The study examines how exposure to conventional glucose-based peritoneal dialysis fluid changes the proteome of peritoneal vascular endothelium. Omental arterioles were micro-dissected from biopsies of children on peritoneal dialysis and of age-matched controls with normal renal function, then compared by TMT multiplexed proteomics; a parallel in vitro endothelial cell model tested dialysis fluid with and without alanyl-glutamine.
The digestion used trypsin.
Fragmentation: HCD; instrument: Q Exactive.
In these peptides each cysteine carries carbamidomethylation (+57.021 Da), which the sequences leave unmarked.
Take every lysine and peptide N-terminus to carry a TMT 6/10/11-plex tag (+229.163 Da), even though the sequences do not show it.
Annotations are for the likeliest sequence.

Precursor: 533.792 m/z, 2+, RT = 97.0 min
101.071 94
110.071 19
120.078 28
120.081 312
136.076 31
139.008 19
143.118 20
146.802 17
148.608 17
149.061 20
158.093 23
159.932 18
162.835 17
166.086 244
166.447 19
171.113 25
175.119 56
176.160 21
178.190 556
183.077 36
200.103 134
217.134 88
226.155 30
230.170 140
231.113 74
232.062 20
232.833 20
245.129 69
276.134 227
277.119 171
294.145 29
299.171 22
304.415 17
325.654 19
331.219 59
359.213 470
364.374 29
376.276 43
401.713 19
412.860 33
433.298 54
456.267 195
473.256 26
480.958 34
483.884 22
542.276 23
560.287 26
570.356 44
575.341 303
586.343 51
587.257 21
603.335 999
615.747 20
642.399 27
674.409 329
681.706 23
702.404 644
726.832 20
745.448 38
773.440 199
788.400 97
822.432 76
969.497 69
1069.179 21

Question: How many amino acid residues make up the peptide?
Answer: 7 amino acid residues.

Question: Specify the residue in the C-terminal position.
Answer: It is phenylalanine (F).

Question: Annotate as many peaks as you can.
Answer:
  101.071 immonium Q
  120.081 immonium F
  143.118 int. VA-28
  166.086 y1
  171.113 int. VA
  200.103 int. AQ
  217.134 int. PF-28
  230.170 whole tag
  245.129 int. PF
  276.134 y2-18
  277.119 y2-17
  294.145 y2
  299.171 int. VAQ
  331.219 a1
  359.213 b1
  456.267 b2
  575.341 a3
  603.335 b3
  674.409 a4
  702.404 b4
  745.448 a5
  773.440 b5

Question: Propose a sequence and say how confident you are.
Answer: {"EPFVAQF": 0.98}